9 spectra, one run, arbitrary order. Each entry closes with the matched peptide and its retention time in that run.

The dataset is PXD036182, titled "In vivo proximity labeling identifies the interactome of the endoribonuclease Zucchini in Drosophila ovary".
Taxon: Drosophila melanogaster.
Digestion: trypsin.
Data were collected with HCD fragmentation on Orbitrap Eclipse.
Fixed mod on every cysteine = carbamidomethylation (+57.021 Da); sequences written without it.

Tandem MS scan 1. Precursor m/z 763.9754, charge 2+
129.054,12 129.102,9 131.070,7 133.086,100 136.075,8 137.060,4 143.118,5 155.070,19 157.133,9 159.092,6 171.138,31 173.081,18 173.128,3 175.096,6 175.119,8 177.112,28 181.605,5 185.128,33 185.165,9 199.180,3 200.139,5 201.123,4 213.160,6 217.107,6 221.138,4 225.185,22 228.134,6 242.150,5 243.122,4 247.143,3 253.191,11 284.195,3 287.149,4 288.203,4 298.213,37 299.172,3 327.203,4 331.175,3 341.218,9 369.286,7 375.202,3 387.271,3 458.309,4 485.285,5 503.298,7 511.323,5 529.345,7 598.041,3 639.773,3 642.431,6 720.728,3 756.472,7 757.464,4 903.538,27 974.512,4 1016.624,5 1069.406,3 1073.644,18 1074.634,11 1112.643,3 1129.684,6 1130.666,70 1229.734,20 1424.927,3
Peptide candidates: {"LALVGGIFNLAAVLR": "99%"}
Interpreted peaks: 1130.666 = y11, 298.213 = b3, 185.128 = b2, 903.538 = y8, 1229.734 = y12, 1073.644 = y10, 341.218 = int ALVG, 157.133 = a2, 175.119 = y1, 756.472 = y7, 529.345 = y5, 642.431 = y6, 228.134 = int GGI, 1016.624 = y9, 242.150 = int AAV, 511.323 = b6, 458.309 = y4, 327.203 = int LVGG, 288.203 = y2, 375.202 = int IFN, 387.271 = y3, 299.172 = int NLA, 284.195 = int ALV
Recorded at 95.7 min

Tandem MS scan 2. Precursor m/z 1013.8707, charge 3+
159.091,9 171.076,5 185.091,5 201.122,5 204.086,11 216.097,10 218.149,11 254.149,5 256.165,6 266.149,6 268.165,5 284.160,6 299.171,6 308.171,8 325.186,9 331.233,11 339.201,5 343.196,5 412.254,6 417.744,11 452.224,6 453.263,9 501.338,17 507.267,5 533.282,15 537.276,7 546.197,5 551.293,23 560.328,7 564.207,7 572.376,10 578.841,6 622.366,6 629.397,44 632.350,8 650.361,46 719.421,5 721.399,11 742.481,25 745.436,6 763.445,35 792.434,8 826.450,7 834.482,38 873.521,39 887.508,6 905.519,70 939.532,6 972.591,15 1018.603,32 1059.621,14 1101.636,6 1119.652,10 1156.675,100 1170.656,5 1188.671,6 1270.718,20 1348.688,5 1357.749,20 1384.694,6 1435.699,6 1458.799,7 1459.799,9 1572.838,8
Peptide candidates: {"IGHGSVVIAAITSCTNTSNPSVMLGAGLLAK": "99%"}
Interpreted peaks: 1156.675 = y12, 905.519 = b10, 650.361 = b7, 629.397 = y7, 873.521 = y9, 834.482 = b9, 763.445 = b8, 1018.603 = b11, 742.481 = y8, 551.293 = b6, 1270.718 = y13, 1357.749 = y14, 501.338 = y5, 972.591 = y10, 533.282 = b6-H2O, 1059.621 = y11, 331.233 = y3, 218.149 = y2, 417.744 = b9++, 1119.652 = b12, 572.376 = y6, 216.097 = int TN, 453.263 = b10++, 1459.799 = y15 isotope, 632.350 = b7-H2O, 1572.838 = y16, 308.171 = b3, 1458.799 = y15, 560.328 = b12++, 745.436 = b8-H2O, 1188.671 = b13-H2O, 266.149 = int PSV-H2O, 284.160 = int PSV, 299.171 = int LGAG, 622.366 = a7, 256.165 = int IAA, 578.841 = y12++, 1101.636 = b12-H2O, 887.508 = b10-H2O, 452.224 = b5, 185.091 = int PS, 343.196 = int GSVV, 201.122 = y2-NH3
Recorded at 58.9 min

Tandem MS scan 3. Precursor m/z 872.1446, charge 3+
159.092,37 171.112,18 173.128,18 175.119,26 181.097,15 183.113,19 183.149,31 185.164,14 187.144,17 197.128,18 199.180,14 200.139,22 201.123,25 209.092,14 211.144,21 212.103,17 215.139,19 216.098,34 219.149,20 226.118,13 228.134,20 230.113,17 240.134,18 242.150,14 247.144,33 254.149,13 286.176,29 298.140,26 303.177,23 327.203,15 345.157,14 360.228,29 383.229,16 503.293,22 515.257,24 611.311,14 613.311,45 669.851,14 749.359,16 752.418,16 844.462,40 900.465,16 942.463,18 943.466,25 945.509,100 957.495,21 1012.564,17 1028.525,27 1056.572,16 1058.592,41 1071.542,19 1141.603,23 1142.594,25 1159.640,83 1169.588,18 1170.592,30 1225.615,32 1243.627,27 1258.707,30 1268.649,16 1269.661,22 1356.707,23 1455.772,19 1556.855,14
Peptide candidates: {"VSVSREDLANATLVTITNNIGSIAR": "99%"}
Interpreted peaks: 945.509 = y9, 1159.640 = y11, 613.311 = b12-H2O++, 1058.592 = y10, 844.462 = y8, 216.098 = int TN, 1225.615 = b12-H2O, 1258.707 = y12, 286.176 = b3, 1243.627 = b12, 175.119 = y1, 201.123 = int VT, 1356.707 = b13, 200.139 = int NI-CO, 503.293 = y5, 957.495 = b9, 228.134 = int NI, 1455.772 = b14, 215.139 = int TL, 183.113 = int VT-H2O, 1071.542 = b10, 197.128 = int TL-H2O, 171.112 = int IG, 173.128 = int VT-CO, 187.144 = int TL-CO, 1056.572 = b20++, 669.851 = b13-H2O++
Recorded at 62.6 min

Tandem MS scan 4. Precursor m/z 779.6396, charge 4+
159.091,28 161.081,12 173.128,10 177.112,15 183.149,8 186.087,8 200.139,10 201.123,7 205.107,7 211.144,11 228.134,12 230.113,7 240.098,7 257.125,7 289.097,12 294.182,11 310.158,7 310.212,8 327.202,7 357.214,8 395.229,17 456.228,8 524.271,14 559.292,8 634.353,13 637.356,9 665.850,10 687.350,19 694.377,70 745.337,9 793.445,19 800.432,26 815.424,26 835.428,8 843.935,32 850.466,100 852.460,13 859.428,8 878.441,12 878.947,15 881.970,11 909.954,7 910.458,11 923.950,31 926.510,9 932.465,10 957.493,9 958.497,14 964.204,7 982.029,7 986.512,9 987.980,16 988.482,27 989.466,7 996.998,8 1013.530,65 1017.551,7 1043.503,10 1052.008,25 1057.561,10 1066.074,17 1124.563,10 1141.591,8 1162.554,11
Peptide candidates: {"KLDMAQLWSTRVEAGCQQYGVGLETFK": "99%"}
Interpreted peaks: 850.466 = y8, 694.377 = y6, 1013.530 = y9, 843.935 = b15++, 923.950 = b16++, 159.091 = imm. W, 988.482 = b17++ isotope, 800.432 = b7, 815.424 = b14++, 1052.008 = b18++, 687.350 = b6, 793.445 = y7, 395.229 = y3, 987.980 = b17++, 524.271 = y4, 289.097 = int CQ, 294.182 = y2, 1043.503 = b18-NH3++, 1124.563 = y10-NH3, 665.850 = b11++, 637.356 = y5, 986.512 = b8, 835.428 = b15-NH3++, 1141.591 = y10, 559.292 = b5, 357.214 = b3, 257.125 = int QQ, 327.202 = int GVGL
Recorded at 49.2 min

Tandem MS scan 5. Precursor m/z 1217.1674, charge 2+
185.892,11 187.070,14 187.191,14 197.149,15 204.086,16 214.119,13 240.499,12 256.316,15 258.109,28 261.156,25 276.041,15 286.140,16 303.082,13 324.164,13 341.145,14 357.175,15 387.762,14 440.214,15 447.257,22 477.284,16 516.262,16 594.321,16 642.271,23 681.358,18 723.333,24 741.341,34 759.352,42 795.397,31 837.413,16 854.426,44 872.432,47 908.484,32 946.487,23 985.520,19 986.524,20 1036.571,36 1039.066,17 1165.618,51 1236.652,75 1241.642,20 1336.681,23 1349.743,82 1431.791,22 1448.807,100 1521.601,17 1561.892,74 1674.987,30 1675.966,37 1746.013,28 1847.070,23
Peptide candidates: {"VGEATETALIVLAEKLNSFSVNK": "99%"}
Interpreted peaks: 1448.807 = y13, 1349.743 = y12, 1236.652 = y11, 1561.892 = y14, 1165.618 = y10, 872.432 = b9, 854.426 = b9-H2O, 759.352 = b8, 1036.571 = y9, 741.341 = b8-H2O, 908.484 = y8, 795.397 = y7, 1674.987 = y15, 258.109 = int GEA, 1746.013 = y16, 261.156 = y2, 1847.070 = y17, 447.257 = y4, 1431.791 = y13-NH3, 986.524 = b10 isotope, 985.520 = b10, 681.358 = y6, 1039.066 = y19++, 286.140 = b3, 594.321 = y5, 357.175 = b4, 440.214 = b5-H2O, 187.070 = int GE, 214.119 = int VN
Recorded at 75.3 min

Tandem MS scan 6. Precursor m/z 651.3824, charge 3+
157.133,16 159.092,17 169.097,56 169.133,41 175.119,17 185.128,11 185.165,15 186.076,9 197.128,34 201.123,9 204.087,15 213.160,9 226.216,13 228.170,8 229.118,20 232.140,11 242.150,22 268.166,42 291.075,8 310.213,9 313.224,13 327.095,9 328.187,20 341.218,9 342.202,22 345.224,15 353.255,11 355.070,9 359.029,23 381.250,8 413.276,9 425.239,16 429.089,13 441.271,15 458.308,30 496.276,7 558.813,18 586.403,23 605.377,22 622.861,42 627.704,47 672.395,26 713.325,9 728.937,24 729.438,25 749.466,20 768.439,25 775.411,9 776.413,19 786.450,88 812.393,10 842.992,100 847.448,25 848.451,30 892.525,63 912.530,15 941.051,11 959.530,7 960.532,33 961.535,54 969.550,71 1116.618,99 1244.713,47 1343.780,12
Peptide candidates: {"APVIDLVKFGYYKLLGR": "99%"}
Interpreted peaks: 842.992 = y14++, 1116.618 = y9, 786.450 = y13++, 969.550 = y8, 892.525 = y15++, 169.097 = b2, 627.704 = y16+++, 1244.713 = y10, 622.861 = y10++, 268.166 = b3, 169.133 = int PV-CO, 197.128 = int PV, 458.308 = y4, 672.395 = y11++, 729.438 = y12++ isotope, 728.937 = y12++, 586.403 = y5, 342.202 = int IDL, 328.187 = int VID, 749.466 = y6, 229.118 = int ID, 558.813 = y9++, 175.119 = y1, 425.239 = int PVID, 185.165 = int VI-CO, 912.530 = y7, 441.271 = int VIDL, 345.224 = y3, 1343.780 = y11, 941.051 = y16++, 232.140 = y2, 353.255 = a4, 201.123 = int ID-CO, 310.213 = int PVI, 213.160 = int VI, 228.170 = int VK, 381.250 = b4, 496.276 = b5
Another precursor seems to contribute: ALGVLASLVWDR (2+, m/z 650.37): 185.128 = b2, 242.150 = b3, 341.218 = b4, 775.411 = y6, 959.530 = y8
Recorded at 65.8 min

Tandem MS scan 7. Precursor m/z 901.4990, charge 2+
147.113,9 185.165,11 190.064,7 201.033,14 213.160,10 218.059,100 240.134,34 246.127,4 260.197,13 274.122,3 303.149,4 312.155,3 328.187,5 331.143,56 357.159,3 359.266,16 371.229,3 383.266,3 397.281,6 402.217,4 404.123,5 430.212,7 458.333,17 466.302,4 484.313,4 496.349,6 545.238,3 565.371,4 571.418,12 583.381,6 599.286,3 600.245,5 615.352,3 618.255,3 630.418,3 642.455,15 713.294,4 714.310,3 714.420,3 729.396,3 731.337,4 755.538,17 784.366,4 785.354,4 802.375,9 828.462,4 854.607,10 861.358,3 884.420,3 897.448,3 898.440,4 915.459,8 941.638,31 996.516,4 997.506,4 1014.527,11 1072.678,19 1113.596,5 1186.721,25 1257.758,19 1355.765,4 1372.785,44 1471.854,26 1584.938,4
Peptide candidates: {"GCIVDANMSVLALVVLK": "99%"}
Interpreted peaks: 218.059 = b2, 331.143 = b3, 1372.785 = y13, 941.638 = y9, 1471.854 = y14, 1186.721 = y11, 1257.758 = y12, 1072.678 = y10, 755.538 = y7, 458.333 = y4, 359.266 = y3, 642.455 = y6, 260.197 = y2, 571.418 = y5, 185.165 = int IV-CO, 213.160 = int IV, 854.607 = y8, 147.113 = y1, 430.212 = b4, 190.064 = a2, 397.281 = int VLAL, 328.187 = int IVD, 303.149 = a3, 1584.938 = y15, 1355.765 = y13-NH3, 402.217 = a4, 246.127 = int CI-CO, 713.294 = b7-NH3, 371.229 = int SVLA, 383.266 = int ALVV, 545.238 = b5, 274.122 = int CI, 861.358 = b8
Recorded at 79.7 min

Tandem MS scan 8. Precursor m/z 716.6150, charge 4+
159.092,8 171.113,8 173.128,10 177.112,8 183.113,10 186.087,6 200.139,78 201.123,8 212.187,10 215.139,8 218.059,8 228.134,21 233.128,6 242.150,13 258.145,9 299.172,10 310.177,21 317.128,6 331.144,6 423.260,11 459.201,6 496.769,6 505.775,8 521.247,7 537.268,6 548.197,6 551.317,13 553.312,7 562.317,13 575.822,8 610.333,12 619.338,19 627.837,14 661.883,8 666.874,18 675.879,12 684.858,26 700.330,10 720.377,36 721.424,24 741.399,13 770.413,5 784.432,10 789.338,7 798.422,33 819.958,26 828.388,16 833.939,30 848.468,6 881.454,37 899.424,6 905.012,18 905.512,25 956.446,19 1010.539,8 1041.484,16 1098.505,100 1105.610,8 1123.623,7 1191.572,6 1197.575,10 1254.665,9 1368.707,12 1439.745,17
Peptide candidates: {"NIPYKVIHNASIMNAVGCCGLQLYK": "99%"}
Interpreted peaks: 1098.505 = y9, 200.139 = a2, 881.454 = y7, 798.422 = b14++, 833.939 = b15++, 721.424 = y6, 228.134 = b2, 310.177 = y2, 619.338 = b11++, 666.874 = b12-H2O++, 1041.484 = y8, 551.317 = y4, 242.150 = int LQ, 741.399 = b13++, 610.333 = b11-H2O++, 675.879 = b12++, 423.260 = y3, 183.113 = int SI-H2O, 1197.575 = y10, 299.172 = int GLQ, 173.128 = int SI-CO, 575.822 = b10++, 171.113 = int AV, 201.123 = int SI, 218.059 = int GC, 521.247 = y8++, 331.144 = int CGL, 186.087 = int NA, 317.128 = int MNA, 459.201 = int CGLQ
Recorded at 42.2 min

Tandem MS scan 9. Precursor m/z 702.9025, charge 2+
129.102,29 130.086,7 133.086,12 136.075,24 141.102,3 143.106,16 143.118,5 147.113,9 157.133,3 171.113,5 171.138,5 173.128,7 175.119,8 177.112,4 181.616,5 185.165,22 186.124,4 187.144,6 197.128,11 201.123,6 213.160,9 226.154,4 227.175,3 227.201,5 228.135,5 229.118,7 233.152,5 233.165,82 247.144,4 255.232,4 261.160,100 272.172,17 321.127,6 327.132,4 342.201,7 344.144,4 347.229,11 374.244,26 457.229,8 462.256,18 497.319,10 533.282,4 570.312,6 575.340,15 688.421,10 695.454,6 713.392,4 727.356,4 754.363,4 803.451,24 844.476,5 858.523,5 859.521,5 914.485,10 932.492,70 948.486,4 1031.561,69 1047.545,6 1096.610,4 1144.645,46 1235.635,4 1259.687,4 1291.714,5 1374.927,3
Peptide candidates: {"LFLVEDIIDSIK": "99%"}
Interpreted peaks: 261.160 = b2, 233.165 = a2, 932.492 = y8, 1031.561 = y9, 1144.645 = y10, 129.102 = y1-H2O, 374.244 = b3, 803.451 = y7, 185.165 = int LV-CO, 462.256 = y4, 575.340 = y5, 347.229 = y3, 688.421 = y6, 914.485 = y8-H2O, 213.160 = int LV, 147.113 = y1, 457.229 = int LVED, 130.086 = y1-NH3, 173.128 = int SI-CO, 342.201 = int LVE, 229.118 = int VE, 201.123 = int SI, 1291.714 = y11, 344.144 = int VED, 227.175 = int II
Recorded at 83.8 min